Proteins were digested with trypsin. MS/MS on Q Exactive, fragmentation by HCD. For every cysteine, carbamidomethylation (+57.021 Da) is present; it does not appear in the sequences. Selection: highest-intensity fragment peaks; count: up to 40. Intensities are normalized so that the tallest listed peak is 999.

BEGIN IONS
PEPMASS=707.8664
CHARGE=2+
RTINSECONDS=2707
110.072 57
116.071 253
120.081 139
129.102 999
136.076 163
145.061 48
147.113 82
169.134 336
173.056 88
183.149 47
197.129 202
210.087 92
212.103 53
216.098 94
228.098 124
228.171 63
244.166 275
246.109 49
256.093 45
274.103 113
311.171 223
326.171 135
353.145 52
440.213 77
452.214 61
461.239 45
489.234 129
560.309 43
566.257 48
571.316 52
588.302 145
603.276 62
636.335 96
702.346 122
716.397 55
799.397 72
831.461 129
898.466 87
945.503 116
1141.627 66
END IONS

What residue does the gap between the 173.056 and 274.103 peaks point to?
The residue matching the gap of 101.047 is threonine (T), residue mass 101.048.

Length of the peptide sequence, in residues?
13 amino acid residues.

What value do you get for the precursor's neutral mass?
1413.718 Da [(m/z − 1.00728) × 2].

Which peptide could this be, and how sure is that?
1. N[Deamidated]GTPVNPLDYVKP 0.98

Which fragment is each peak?
y1	116.071
y2	244.166
y7	831.461
y8	945.503
y10	1141.627
y10 2+	571.316
b2	173.056
b3	274.103
y6-H2O	716.397
b3-H2O	256.093
b4-H2O	353.145
b5-H2O	452.214
b6-H2O	566.257
a2	145.061
a3	246.109
int(PVN)	311.171
int(PLD)	326.171
int(NPLD)	440.213
int(PLDY)	489.234
int(PLDYV)	588.302
int(PVNPLD)	636.335
imm Y	136.076

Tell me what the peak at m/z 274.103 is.
The peak at m/z 274.103 is assigned to b3, which represents the first 3 residues (NGT), charge 1+.

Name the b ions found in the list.
b2 and b3.

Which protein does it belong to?
Peptidase M23 (Cthe_1858, A3DGK0, Acetivibrio thermocellus), residues 363 to 375.

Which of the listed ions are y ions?
y1, y2, y7, y8 and y10.